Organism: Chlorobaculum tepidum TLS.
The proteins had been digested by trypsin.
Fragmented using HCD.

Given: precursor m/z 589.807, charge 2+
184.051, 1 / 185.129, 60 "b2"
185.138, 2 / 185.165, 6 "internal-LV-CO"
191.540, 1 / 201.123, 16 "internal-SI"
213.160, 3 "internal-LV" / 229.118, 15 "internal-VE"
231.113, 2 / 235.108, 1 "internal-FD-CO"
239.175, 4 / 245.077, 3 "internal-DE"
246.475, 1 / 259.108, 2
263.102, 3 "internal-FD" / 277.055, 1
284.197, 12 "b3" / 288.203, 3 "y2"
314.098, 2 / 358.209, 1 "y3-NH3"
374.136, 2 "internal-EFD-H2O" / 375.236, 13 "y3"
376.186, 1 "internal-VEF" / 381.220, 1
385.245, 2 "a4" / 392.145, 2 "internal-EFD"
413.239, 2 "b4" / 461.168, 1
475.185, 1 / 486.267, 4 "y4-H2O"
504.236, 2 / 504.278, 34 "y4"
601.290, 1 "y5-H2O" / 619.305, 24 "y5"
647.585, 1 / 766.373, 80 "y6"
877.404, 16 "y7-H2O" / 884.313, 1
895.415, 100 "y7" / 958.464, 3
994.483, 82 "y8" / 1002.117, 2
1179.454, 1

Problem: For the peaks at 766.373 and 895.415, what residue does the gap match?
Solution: The difference is 129.042, which corresponds to glutamate (E), residue mass 129.043.

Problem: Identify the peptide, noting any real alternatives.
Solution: ALVEFDESIR [very strong, 99%]

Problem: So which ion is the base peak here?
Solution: The m/z 895.415 peak is y7, meaning the last 7 residues (EFDESIR), charge 1+.

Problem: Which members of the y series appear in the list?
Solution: y2, y3, y4, y5, y6, y7 and y8.